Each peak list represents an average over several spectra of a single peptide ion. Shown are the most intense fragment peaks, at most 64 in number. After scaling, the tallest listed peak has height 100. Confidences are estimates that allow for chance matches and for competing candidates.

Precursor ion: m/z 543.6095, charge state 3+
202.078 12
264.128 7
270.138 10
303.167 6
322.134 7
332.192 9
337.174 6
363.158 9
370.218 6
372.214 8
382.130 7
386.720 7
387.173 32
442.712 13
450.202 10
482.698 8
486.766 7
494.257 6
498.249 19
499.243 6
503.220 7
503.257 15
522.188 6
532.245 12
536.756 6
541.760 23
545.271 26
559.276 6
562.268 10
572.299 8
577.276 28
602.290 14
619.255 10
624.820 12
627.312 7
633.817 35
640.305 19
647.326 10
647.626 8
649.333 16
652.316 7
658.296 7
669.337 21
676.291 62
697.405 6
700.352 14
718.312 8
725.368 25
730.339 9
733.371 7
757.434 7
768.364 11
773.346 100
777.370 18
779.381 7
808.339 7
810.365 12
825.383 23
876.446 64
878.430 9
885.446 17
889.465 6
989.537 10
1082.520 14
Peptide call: YQALASGIGQHAEQR - firm, 99%
Chemical formula: C69H109N23O23
Calculated monoisotopic mass: 1627.8067 Da
Intensity explained: 27%
Bonds covered: 11 of 14
Assignments:
264.128  a2
303.167  y2
363.158  b3
498.249  y9++
503.257  y4
541.760  y10++
577.276  y11++
624.820  y12-H2O++
633.817  y12++
640.305  y5
669.337  y13++
733.371  y14++
768.364  y6
808.339  y7-NH3
825.383  y7
1082.520  y10

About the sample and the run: The sample was sourced from Zea mays. Peptides were fragmented with CID.